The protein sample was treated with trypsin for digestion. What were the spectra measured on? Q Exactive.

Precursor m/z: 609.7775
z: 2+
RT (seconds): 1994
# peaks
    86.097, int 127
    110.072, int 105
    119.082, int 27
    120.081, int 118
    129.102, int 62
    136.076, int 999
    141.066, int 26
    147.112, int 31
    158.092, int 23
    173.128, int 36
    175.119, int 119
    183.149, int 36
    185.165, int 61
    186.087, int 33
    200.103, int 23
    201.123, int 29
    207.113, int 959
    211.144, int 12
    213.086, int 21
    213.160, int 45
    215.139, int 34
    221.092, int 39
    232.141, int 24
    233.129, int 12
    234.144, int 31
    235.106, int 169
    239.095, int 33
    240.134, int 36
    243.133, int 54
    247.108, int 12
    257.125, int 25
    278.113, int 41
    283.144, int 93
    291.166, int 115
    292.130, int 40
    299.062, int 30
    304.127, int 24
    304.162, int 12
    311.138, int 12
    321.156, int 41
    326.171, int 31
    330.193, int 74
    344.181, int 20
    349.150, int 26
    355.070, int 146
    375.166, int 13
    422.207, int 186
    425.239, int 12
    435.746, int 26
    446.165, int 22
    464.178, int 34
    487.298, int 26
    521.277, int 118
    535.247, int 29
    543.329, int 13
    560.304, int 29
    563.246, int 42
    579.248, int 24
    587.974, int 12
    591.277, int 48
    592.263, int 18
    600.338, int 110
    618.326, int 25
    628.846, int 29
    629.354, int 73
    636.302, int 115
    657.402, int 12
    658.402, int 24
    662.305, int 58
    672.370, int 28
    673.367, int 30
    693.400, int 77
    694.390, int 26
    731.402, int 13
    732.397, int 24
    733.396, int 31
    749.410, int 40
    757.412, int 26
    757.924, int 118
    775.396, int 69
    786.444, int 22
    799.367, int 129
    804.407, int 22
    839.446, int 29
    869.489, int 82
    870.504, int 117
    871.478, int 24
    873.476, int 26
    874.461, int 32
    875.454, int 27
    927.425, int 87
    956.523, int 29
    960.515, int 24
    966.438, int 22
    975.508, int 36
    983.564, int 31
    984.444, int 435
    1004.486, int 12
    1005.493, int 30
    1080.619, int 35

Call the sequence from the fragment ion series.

The 2+ precursor ion, m/z 609.7775, has neutral mass 1217.540 Da.

With water plus a proton (19.018) as the starting point, the y ladder from the C-terminus reads:
y1 147.112: +128.094 = K
y2 234.144: +87.032 = S
y3 291.166: +57.022 = G
y4 422.207: +131.041 = M
y5 521.277: +99.070 = V
y6 636.302: +115.025 = D
y7 799.367: +163.065 = Y
y? 927.425: +128.058 = a gap consistent with Q, or A + G
y? 984.444: +57.019 = G
Spacing between the final y ion and MH+: 234.10 = a gap consistent with A + Y, or F + S, or H + P

b ions, from the N-terminus, starting at a proton (1.007):
b2 235.106: +234.099 = a gap consistent with A + Y, or F + S, or H + P
b3 292.130: +57.024 = G
b4 349.150: +57.020 = G

Given the precursor mass, the b ion at 349.150 and the y ion at 799.367 break bonds that are 71.04 apart: A

These singly charged ions give only part of the sequence: [234.099 Da]GGAYDVMGSK.

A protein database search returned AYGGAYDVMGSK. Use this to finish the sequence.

234.099 = AY (calculated 234.100)
The peptide's calculated mass is 1217.539 Da.

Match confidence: 99%
Assigned peaks: 129.102 (y1-H2O), 136.076 (Imm-Y), 147.112 (y1), 186.087 (int GGA), 207.113 (a2), 221.092 (int YG), 234.144 (y2), 235.106 (b2), 278.113 (int YGG), 291.166 (y3), 292.130 (b3), 321.156 (a4), 349.150 (b4), 375.166 (int VMGS), 422.207 (y4), 521.277 (y5), 636.302 (y6), 799.367 (y7), 927.425 (y9), 966.438 (y10-H2O), 984.444 (y10)